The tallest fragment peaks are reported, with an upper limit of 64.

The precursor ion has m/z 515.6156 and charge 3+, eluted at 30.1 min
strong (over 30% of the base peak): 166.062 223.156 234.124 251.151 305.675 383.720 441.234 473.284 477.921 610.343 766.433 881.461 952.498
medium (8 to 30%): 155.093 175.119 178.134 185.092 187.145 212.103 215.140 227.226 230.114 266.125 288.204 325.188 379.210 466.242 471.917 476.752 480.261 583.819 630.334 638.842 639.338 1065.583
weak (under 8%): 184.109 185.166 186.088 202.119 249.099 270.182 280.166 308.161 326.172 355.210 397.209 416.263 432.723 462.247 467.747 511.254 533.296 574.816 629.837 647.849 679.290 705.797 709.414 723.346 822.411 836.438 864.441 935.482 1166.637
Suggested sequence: LHQTLAN[Deamidated]GVHGQLR - confident
Chemical formula: C66H109N23O20
Monoisotopic mass: 1543.8219 Da
Error: +2.0 ppm
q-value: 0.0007
Species: Danio rerio
Order taken from the database: none
Ions assigned: {"175.119": "y1", "186.088": "internal GQ", "187.145": "internal TL-CO", "202.119": "internal QT-CO", "212.103": "internal QT-H2O", "215.140": "internal TL", "223.156": "a2", "230.114": "internal QT", "251.151": "b2", "266.125": "internal HQ", "288.204": "y2", "305.675": "y5 2+", "355.210": "y6 2+", "379.210": "b3", "383.720": "y7 2+", "416.263": "y3", "432.723": "y8-NH3 2+", "441.234": "y8 2+", "462.247": "b4-H2O", "473.284": "y4", "476.752": "y9 2+", "477.921": "y13 3+", "480.261": "b4", "533.296": "y10 2+", "574.816": "y11-H2O 2+", "583.819": "y11 2+", "610.343": "y5", "638.842": "y12-H2O 2+", "639.338": "y12-NH3 2+", "647.849": "y12 2+", "709.414": "y6", "766.433": "y7", "864.441": "y8-NH3", "881.461": "y8", "952.498": "y9", "1065.583": "y10", "1166.637": "y11"}

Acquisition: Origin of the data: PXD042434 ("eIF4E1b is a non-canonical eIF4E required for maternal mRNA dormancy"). The sample was sourced from Danio rerio. The proteins underwent trypsin digestion. MS2 fragmentation method: HCD.